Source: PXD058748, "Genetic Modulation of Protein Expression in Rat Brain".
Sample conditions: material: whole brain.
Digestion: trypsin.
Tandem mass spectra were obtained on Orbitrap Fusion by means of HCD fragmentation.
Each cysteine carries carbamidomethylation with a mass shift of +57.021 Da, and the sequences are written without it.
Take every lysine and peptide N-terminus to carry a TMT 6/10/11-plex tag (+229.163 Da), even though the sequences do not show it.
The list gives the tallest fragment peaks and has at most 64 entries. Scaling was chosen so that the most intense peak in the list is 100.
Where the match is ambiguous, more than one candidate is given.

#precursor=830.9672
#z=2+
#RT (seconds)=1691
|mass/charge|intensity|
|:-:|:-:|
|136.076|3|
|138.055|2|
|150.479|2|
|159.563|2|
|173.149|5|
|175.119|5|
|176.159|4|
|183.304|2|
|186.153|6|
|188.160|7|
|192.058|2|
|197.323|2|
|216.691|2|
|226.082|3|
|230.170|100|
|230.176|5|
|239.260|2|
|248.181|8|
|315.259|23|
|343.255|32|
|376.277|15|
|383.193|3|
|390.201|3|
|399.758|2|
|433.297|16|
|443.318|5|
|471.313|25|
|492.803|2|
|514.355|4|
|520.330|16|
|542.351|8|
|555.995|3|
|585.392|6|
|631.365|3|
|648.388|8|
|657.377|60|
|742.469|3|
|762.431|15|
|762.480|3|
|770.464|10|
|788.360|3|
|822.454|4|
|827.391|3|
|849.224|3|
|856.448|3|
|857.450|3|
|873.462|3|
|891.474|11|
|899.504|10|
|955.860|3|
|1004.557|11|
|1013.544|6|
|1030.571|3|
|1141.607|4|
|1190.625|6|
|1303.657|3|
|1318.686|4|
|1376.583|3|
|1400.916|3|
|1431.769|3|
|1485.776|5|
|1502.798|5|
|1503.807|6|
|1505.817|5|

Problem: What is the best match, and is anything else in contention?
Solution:
* LQADIENQSGK	99%

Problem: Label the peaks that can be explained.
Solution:
376.277 → y1+
433.297 → y2+
520.330 → y3+
648.388 → y4+
762.431 → y5+
891.474 → y6+
1004.557 → y7+
1190.625 → y9+
1318.686 → y10+
343.255 → b1+
471.313 → b2+
542.351 → b3+
657.377 → b4+
770.464 → b5+
899.504 → b6+
1013.544 → b7+
1141.607 → b8+
631.365 → y4-NH3+
873.462 → y6-H2O+
315.259 → a1+
443.318 → a2+
514.355 → a3+
742.469 → a5+
822.454 → prec-NH3++
230.170 → whole tag

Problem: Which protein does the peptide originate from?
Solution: Arrestin domain-containing protein 1 (Arrdc1, B0BNL6), residues 185 to 195.